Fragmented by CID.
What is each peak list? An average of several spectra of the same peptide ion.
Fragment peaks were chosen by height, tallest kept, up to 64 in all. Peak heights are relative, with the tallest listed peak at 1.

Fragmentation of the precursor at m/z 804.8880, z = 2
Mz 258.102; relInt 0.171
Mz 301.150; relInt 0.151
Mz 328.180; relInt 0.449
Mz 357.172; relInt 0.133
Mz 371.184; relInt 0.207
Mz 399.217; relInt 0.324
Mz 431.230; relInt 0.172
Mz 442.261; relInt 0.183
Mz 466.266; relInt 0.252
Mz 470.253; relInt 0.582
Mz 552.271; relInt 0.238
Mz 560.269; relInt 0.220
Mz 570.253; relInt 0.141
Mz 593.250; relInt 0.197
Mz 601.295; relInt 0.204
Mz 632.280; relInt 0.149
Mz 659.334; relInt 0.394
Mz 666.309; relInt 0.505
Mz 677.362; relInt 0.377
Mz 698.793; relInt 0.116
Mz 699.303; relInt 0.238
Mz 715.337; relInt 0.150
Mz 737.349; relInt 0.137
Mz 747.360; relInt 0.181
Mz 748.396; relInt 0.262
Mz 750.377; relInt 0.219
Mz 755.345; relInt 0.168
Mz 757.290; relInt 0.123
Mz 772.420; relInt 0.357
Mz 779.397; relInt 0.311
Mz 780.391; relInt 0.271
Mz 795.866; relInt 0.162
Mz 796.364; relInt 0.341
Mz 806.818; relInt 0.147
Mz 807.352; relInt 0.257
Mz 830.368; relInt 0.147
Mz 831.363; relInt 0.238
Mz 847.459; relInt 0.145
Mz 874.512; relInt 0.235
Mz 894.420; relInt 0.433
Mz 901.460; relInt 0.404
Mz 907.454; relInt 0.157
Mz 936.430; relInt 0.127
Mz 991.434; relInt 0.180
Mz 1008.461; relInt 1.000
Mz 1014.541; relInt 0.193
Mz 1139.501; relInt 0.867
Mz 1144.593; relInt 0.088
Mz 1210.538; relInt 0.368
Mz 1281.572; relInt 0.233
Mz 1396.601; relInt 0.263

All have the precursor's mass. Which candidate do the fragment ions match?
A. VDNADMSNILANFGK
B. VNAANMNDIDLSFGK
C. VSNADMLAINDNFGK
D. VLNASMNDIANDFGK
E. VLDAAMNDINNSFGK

E - VLDAAMNDINNSFGK.

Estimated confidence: 0.99
Peak annotations:
ion	m/z
int. DAA	258.102
b3	328.180
int. LDAA	371.184
b4	399.217
a5	442.261
b5	470.253
y5	552.271
y10²⁺	570.253
b6	601.295
y12-H2O²⁺	632.280
y6	666.309
b7	715.337
y14²⁺	755.345
y7	779.397
y7 iso1	780.391
precursor-H2O²⁺	795.866
precursor-NH3²⁺	796.364
b8	830.368
y8	894.420
y9-NH3	991.434
y9	1008.461
y10	1139.501
y11	1210.538
y12	1281.572
y13	1396.601